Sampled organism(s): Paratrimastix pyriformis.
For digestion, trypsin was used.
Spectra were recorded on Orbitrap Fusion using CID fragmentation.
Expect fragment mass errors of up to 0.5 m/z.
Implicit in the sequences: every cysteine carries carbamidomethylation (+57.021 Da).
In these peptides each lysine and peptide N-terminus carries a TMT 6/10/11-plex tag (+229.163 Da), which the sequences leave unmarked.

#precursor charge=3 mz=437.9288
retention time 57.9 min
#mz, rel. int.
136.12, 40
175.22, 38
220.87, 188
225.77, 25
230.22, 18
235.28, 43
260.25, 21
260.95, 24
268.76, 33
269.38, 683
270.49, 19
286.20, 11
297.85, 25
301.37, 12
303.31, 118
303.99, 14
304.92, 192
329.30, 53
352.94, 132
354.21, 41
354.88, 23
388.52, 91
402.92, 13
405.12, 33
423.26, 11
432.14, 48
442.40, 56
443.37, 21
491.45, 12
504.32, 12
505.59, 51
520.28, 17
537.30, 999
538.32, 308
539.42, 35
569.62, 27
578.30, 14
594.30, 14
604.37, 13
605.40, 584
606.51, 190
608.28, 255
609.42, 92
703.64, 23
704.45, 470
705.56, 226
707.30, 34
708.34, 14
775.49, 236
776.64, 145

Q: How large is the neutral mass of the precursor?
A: Evaluating 3 × (m/z − 1.00728) gives 1310.765 Da.

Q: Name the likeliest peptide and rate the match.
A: VLYVAPHQR
Estimated confidence: 0.99

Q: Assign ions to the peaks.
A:
| m/z | ion |
|---|---|
| 175.22 | y1+ |
| 220.87 | y3++ |
| 537.30 | y4+ |
| 269.38 | y4++ |
| 608.28 | y5+ |
| 304.92 | y5++ |
| 707.30 | y6+ |
| 354.21 | y6++ |
| 329.30 | b1+ |
| 442.40 | b2+ |
| 605.40 | b3+ |
| 704.45 | b4+ |
| 352.94 | b4++ |
| 775.49 | b5+ |
| 388.52 | b5++ |
| 505.59 | b7++ |
| 569.62 | b8++ |
| 303.31 | y2+ or b3++ |
| 136.12 | Imm-Y |
| 443.37 | b2+ isotope |
| 538.32 | y4+ isotope |
| 606.51 | b3+ isotope |
| 609.42 | y5+ isotope |
| 705.56 | b4+ isotope |
| 708.34 | y6+ isotope |
| 776.64 | b5+ isotope |

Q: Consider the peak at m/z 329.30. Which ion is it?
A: At m/z 329.30: b1+, corresponding to the first residue (V), charge 1+.

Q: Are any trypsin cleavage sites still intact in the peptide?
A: None were missed.

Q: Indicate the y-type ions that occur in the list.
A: y1, y3, y4, y5 and y6.